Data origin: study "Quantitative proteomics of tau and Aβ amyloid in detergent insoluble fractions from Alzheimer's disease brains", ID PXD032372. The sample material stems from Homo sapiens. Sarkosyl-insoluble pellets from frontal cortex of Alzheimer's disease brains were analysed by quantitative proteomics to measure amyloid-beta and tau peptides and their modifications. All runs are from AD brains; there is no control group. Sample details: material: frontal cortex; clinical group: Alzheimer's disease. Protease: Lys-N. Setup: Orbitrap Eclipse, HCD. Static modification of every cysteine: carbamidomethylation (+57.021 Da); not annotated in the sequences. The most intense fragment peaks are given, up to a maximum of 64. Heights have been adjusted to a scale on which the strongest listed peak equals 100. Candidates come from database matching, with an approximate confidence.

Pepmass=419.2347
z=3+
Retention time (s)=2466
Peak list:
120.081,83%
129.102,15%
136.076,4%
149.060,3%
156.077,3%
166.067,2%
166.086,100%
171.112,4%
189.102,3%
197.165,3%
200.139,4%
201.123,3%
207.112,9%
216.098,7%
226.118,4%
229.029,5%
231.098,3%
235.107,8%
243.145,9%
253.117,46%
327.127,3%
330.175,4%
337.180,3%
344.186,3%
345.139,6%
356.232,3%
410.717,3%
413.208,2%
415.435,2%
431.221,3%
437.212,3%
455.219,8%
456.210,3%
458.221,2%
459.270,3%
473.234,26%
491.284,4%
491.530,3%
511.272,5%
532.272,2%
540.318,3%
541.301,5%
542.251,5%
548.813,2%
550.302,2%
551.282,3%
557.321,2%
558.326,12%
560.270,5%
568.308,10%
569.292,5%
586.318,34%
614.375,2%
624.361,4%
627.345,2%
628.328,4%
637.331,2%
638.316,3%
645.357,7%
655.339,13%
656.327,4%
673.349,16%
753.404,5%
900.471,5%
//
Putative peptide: KNLFELARQH (confidence 0.99)
Elemental formula: C56H90N18O15; Explained intensity: 21%; From protein: Vacuolar protein sorting-associated protein 4A (VPS4A, Q9UN37); Protein positions: 210-219; Organism: Homo sapiens; Precursor neutral mass: 1254.682 Da
Matched peaks: 156.077 y1, 511.272 y4, 624.361 y5, 753.404 y6, 900.471 y7, 243.145 b2, 356.232 b3, 226.118 b2-NH3, 120.081 immonium F